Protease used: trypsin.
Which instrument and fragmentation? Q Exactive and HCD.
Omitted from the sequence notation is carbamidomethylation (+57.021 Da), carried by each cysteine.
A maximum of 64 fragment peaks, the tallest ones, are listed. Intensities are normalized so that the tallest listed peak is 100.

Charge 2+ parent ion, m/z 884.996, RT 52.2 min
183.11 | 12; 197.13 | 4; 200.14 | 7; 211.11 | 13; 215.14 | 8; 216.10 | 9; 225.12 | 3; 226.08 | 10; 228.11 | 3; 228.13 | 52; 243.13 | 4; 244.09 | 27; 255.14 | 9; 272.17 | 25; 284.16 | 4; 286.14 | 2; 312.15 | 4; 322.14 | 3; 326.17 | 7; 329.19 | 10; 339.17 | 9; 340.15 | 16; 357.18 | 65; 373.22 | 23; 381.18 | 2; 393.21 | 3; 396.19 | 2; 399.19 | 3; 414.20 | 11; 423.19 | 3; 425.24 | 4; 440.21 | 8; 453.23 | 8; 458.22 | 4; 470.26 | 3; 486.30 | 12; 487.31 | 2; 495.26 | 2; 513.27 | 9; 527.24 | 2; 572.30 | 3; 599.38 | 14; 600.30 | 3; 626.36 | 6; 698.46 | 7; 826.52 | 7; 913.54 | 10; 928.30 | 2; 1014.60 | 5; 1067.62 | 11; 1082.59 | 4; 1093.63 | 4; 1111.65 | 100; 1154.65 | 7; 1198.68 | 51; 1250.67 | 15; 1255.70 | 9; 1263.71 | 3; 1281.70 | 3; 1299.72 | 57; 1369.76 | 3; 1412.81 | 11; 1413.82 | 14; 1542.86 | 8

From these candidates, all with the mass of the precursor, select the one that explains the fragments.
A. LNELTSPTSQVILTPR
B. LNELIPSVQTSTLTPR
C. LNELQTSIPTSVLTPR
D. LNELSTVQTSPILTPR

The answer is A. Ion types: b and y; matched: 15 for A, 8 for B, 8 for C and 10 for D.

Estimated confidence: 0.99
Ions assigned: 272.17 -> y2 +PR; 373.22 -> y3 +T; 486.30 -> y4 +L; 599.38 -> y5 +I; 698.46 -> y6 +V; 826.52 -> y7 +Q; 913.54 -> y8 +S; 1014.60 -> y9 +T; 1111.65 -> y10 +P; 1198.68 -> y11 +S; 1299.72 -> y12 +T; 1412.81 -> y13 +L; 228.13 -> b2 +LN; 357.18 -> b3 +E; 470.26 -> b4 +L; 255.14 -> y2-NH3; 1093.63 -> y10-H2O; 1281.70 -> y12-H2O; 211.11 -> b2-NH3; 339.17 -> b3-H2O; 340.15 -> b3-NH3; 453.23 -> b4-NH3; 200.14 -> a2; 197.13 -> LT-H2O internal; 215.14 -> LT internal; 216.10 -> SQ internal; 225.12 -> EL-H2O internal; 226.08 -> NE-H2O internal; 243.13 -> EL internal; 244.09 -> NE internal; 286.14 -> TSP internal; 414.20 -> PTSQ internal; 458.22 -> NELT internal; 513.27 -> PTSQV internal; 1413.82 -> y13 13C